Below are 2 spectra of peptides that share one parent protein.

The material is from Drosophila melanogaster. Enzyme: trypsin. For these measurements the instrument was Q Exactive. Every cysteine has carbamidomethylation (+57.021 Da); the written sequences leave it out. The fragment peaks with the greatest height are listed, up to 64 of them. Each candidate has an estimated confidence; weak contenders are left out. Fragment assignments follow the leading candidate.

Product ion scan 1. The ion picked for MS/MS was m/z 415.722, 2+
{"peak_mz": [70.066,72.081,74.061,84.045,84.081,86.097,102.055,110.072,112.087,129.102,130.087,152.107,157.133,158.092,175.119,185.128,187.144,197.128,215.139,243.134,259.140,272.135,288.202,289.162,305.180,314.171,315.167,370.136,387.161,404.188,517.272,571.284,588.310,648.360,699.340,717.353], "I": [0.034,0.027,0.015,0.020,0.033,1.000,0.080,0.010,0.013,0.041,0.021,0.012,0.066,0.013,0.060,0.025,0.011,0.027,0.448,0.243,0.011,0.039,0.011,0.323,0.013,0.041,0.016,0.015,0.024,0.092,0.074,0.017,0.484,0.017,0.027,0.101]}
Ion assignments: 84.045 (immonium E-H2O), 86.097 (immonium L/I), 102.055 (immonium E), 112.087 (immonium R-NH3), 157.133 (int AI-CO), 158.092 (y1-NH3), 175.119 (y1), 185.128 (int AI), 215.139 (a2), 243.134 (b2), 259.140 (y4++), 272.135 (y2-NH3), 289.162 (y2), 314.171 (b3), 387.161 (y3-NH3), 404.188 (y3), 517.272 (y4), 571.284 (y5-NH3), 588.310 (y5), 699.340 (y6-H2O), 717.353 (y6)
Candidates: {"LEAIDNR": "99%"}

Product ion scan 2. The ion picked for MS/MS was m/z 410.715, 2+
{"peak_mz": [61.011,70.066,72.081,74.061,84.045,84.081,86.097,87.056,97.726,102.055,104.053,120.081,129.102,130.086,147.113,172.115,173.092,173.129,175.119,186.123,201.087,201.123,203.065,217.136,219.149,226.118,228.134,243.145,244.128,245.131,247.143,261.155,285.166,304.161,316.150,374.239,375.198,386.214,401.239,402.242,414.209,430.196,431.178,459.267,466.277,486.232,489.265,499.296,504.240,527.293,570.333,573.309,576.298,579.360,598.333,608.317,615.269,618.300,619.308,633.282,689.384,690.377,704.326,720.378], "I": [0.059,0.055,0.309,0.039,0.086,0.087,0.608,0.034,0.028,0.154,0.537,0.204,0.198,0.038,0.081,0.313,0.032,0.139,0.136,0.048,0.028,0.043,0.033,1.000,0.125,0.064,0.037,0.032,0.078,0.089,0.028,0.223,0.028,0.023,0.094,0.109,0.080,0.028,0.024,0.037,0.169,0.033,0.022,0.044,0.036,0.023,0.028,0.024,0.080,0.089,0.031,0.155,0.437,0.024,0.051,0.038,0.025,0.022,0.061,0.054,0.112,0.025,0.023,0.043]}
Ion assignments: 84.081 (immonium K-NH3), 86.097 (immonium L/I), 87.056 (immonium N), 104.053 (immonium M), 129.102 (y1-H2O), 130.086 (y1-NH3), 147.113 (y1), 173.129 (int IS-CO), 201.123 (int IS), 203.065 (int SD), 217.136 (a2), 228.134 (int IN), 243.145 (y2-H2O), 244.128 (y2-NH3), 245.131 (b2), 261.155 (y2), 316.150 (int ISD), 374.239 (y3), 489.265 (y4), 576.298 (y5), 689.384 (y6)
Candidates: {"MISDINK": "99%"}

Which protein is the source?
Spectrin beta chain (beta-Spec, Q00963).